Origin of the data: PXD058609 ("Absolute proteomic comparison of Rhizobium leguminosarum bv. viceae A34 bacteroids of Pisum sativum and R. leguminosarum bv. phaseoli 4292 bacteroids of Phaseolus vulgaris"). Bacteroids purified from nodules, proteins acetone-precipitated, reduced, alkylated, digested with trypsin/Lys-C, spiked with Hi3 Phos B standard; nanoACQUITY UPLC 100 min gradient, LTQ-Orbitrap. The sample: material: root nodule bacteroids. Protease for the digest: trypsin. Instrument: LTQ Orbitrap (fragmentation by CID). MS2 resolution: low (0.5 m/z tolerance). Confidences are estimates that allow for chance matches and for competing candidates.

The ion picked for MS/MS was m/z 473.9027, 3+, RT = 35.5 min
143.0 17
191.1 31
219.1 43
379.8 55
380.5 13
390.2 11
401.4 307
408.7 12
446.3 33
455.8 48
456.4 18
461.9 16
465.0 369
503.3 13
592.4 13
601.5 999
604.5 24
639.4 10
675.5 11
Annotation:
191.1: a2
219.1: b2
401.4: y12+++
446.3: y4
601.5: y12++
Call: SMPTSGAADRVAEK (confidence 60%) / another sequence or form (confidence 40%)
Neutral mass: 1418.686 Da